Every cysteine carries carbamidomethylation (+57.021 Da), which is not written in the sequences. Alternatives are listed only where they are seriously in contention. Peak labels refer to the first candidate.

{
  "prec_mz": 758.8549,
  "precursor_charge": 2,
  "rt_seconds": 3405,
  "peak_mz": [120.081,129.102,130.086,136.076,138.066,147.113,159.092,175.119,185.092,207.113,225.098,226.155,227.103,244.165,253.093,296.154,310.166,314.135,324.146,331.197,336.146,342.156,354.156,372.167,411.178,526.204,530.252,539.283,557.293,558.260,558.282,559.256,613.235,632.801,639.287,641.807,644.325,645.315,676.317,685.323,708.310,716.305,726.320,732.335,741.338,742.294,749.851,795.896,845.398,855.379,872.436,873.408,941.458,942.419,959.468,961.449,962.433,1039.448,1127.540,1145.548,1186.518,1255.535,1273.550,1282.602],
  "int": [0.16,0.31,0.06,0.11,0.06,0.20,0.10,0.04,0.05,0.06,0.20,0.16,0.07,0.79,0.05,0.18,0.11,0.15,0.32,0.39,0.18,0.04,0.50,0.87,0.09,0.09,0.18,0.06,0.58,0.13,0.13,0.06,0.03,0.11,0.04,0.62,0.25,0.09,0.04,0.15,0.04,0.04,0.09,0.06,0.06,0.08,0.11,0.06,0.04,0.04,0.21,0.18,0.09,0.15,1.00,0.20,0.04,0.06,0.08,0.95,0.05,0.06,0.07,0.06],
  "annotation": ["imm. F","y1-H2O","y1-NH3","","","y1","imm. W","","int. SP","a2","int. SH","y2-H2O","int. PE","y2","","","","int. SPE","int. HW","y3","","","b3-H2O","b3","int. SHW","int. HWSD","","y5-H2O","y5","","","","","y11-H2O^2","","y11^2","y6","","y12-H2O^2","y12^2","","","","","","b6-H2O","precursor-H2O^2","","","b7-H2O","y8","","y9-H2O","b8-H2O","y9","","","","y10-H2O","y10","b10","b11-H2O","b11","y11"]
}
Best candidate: FSHWSDLSPESPK
Confidence in the match: 99%
Modifications: none
Elemental formula: C69H97N17O22
Theoretical neutral mass: 1515.6994 Da
Precursor error: -2.7 ppm
Share of listed intensity explained: 80%
Bond coverage: 10 of 12
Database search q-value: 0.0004
Precursor neutral mass: 1515.695 Da
Residues whose order the peaks leave open: D6-L7, P9-E10

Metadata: The specimen is from Dicentrarchus labrax. Recorded for this sample: material: blood serum. The proteins had been digested by trypsin. Recorded on Orbitrap Exploris 480.